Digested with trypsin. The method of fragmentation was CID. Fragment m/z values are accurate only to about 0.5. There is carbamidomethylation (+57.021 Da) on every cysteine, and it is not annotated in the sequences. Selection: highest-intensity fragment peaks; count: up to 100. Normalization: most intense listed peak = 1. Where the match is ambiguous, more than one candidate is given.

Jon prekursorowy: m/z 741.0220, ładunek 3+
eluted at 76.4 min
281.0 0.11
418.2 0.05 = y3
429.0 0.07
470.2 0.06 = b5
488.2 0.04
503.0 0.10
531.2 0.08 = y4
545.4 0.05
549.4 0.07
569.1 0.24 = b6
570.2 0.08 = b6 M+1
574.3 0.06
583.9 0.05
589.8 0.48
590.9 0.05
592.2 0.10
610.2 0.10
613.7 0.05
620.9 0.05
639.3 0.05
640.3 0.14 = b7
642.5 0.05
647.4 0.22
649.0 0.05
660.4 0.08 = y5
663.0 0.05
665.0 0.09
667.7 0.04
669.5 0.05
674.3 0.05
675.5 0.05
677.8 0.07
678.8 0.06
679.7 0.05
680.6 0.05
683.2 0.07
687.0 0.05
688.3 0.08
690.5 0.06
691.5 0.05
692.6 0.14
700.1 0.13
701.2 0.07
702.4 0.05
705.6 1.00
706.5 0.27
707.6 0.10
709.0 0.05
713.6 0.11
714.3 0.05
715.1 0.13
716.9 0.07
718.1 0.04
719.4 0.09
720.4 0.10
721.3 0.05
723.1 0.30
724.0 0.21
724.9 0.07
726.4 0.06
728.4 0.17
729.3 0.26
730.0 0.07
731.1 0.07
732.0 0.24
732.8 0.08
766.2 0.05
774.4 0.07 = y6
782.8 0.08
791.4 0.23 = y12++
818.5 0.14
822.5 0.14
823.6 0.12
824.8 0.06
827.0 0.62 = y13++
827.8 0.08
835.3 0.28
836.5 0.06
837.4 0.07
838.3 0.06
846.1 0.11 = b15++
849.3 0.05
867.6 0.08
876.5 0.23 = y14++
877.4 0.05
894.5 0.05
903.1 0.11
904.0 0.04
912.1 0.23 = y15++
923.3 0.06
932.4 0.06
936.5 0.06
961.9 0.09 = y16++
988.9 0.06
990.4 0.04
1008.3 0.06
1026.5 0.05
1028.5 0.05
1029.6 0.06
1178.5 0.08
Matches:
1) GLEVAVANLQEYCNELENR, probability 0.99
Modified residues: only the fixed ones
Molecular formula: C93H149N27O34S
Theoretical neutral mass: 2220.0481 Da